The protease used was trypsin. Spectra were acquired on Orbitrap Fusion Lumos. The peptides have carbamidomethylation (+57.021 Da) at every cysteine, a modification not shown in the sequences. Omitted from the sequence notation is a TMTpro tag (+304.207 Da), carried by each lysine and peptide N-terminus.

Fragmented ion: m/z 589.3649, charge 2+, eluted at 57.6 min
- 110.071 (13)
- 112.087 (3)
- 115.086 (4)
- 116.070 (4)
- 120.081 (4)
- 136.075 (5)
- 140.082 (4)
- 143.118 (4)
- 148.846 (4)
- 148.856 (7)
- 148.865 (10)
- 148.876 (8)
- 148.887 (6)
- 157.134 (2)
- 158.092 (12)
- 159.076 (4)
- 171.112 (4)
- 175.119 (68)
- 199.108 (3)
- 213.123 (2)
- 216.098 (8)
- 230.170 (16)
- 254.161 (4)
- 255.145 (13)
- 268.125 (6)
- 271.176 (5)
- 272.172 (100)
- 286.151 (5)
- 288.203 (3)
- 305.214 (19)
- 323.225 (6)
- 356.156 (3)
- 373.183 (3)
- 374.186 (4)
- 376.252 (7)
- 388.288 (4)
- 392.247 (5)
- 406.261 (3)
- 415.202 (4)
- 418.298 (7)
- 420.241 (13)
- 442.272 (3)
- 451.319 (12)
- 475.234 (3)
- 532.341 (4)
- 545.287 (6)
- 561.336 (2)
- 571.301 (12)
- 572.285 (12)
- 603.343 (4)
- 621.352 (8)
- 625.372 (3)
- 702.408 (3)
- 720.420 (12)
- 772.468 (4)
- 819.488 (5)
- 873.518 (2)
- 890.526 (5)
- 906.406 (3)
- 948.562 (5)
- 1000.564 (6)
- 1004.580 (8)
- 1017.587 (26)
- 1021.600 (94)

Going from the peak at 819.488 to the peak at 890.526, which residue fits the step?
Spacing 71.038 -> alanine (A), residue mass 71.037.

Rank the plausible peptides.
TGASVVAIR
Estimated confidence: very strong

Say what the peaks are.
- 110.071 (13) [none]
- 112.087 (3) [immonium R-17]
- 115.086 (4) [none]
- 116.070 (4) [none]
- 120.081 (4) [none]
- 136.075 (5) [none]
- 140.082 (4) [none]
- 143.118 (4) [none]
- 148.846 (4) [none]
- 148.856 (7) [none]
- 148.865 (10) [none]
- 148.876 (8) [none]
- 148.887 (6) [none]
- 157.134 (2) [none]
- 158.092 (12) [y1-17]
- 159.076 (4) [none]
- 171.112 (4) [none]
- 175.119 (68) [y1]
- 199.108 (3) [none]
- 213.123 (2) [none]
- 216.098 (8) [internal-GAS]
- 230.170 (16) [none]
- 254.161 (4) [none]
- 255.145 (13) [none]
- 268.125 (6) [none]
- 271.176 (5) [y2-17]
- 272.172 (100) [none]
- 286.151 (5) [none]
- 288.203 (3) [y2]
- 305.214 (19) [intact tag]
- 323.225 (6) [none]
- 356.156 (3) [none]
- 373.183 (3) [none]
- 374.186 (4) [none]
- 376.252 (7) [none]
- 388.288 (4) [none]
- 392.247 (5) [none]
- 406.261 (3) [b1]
- 415.202 (4) [none]
- 418.298 (7) [none]
- 420.241 (13) [none]
- 442.272 (3) [none]
- 451.319 (12) [none]
- 475.234 (3) [none]
- 532.341 (4) [none]
- 545.287 (6) [none]
- 561.336 (2) [none]
- 571.301 (12) [none]
- 572.285 (12) [none]
- 603.343 (4) [b4-18]
- 621.352 (8) [b4]
- 625.372 (3) [none]
- 702.408 (3) [b5-18]
- 720.420 (12) [b5]
- 772.468 (4) [y8]
- 819.488 (5) [b6]
- 873.518 (2) [none]
- 890.526 (5) [b7]
- 906.406 (3) [none]
- 948.562 (5) [none]
- 1000.564 (6) [none]
- 1004.580 (8) [none]
- 1017.587 (26) [none]
- 1021.600 (94) [none]

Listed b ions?
b1, b4, b5, b6 and b7.

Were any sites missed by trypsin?
No missed sites.